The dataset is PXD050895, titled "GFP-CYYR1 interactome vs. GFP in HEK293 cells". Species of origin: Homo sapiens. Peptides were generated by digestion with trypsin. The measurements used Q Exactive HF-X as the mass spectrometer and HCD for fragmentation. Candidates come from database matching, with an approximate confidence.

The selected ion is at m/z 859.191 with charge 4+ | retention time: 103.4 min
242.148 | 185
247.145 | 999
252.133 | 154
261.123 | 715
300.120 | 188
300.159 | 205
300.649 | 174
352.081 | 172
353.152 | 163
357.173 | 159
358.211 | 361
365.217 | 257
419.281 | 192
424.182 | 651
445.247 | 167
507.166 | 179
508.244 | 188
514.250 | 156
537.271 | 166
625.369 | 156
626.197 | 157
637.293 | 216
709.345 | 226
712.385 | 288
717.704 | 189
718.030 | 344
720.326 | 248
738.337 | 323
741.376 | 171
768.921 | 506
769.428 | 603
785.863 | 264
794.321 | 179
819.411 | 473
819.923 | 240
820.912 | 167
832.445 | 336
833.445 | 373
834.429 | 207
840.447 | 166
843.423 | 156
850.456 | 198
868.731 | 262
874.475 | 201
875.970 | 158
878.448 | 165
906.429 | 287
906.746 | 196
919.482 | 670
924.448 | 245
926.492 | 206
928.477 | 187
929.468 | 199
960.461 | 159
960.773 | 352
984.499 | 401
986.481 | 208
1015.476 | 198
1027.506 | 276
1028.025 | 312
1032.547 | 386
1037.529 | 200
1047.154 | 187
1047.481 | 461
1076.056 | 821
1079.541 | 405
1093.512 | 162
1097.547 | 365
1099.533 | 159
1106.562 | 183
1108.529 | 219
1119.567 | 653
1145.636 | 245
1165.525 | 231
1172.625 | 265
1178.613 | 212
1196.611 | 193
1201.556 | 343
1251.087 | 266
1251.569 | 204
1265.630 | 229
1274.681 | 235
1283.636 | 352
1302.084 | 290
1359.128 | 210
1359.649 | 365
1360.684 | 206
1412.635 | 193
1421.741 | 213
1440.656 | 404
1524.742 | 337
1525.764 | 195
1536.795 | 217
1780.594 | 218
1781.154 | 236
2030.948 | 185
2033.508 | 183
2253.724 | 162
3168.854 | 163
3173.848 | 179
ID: VFLPSHSLDTVSPSDTLLCFELLSSELAKER (0.90)
Modified residues: none | Chemical formula: C153H245N37O50S | Theoretical neutral mass: 3432.7487 Da | From protein: Ubiquitin carboxyl-terminal hydrolase 19 (USP19, O94966) | Protein positions: 741-771 | Stretches of unproven order: V1-F2, L3-T10, S14-D15, S25-R31
Peak identities: 247.15: b2; 1076.06: y19^2+; 919.48: y8; 1119.57: y20^2+; 819.41: y14^2+; 1079.54: b10-H2O; 1032.55: y9; 1097.55: b10; 358.21: FLP internal; 1283.64: b12; 1524.74: y13; 832.45: y7; 1027.51: y18^2+; 1145.64: y10; 1274.68: y11; 1265.63: b12-H2O; 637.29: PSHSLD internal; 1421.74: y12; 1178.61: b11-H2O; 926.49: y16^2+; 1196.61: b11; 717.70: y19^3+; 300.12: PSD internal; 875.97: y15^2+; 514.25: PSDTL internal